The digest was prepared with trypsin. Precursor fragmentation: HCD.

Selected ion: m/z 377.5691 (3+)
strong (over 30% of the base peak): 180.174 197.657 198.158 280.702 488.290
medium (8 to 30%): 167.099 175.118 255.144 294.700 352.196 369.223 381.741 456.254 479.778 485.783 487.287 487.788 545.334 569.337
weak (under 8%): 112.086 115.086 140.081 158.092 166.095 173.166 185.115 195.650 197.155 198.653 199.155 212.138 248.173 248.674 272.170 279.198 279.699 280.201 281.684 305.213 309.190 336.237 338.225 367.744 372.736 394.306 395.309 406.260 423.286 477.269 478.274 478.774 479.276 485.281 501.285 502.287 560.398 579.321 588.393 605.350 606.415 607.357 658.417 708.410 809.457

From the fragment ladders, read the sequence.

The precursor at m/z 377.5691 with charge 3+ has a neutral mass of 1129.685 Da.

y series, read from the C-terminus, starting from water plus a proton (19.018):
y1 175.118: +156.100 = R
y2 272.170: +97.052 = P
y3 369.223: +97.053 = P
y4 456.254: +87.031 = S
y5 569.337: +113.083 = L/I
What remains between the final y ion and the whole peptide (MH+)? 561.36 = a mass that would fit R + T, after taking off the terminal +304.21

Reading, N- to C-terminus: [561.36]LSPPR (unresolved stretches are given as masses). L stands for leucine or isoleucine, which have the same mass.

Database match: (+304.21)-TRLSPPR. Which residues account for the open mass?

(+304.21)-TR accounts for the 561.36 gap (calc. 561.356).
The peptide's calculated mass is 1129.689 Da.

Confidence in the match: 99%
Fragment annotation:
imm(R-NH3) 112.086
y(1)-NH3 158.092
y(1) 175.118
y(3)^2 185.115
y(2)-NH3 255.144
y(2) 272.170
b(2)^2 281.684
intact tag 305.213
b(3)^2 338.225
y(3)-NH3 352.196
y(3) 369.223
b(4)-H2O^2 372.736
b(4)^2 381.741
b(1) 406.260
y(4) 456.254
b(2)-NH3 545.334
y(5) 569.337
b(3)-NH3 658.417
y(6)-NH3 708.410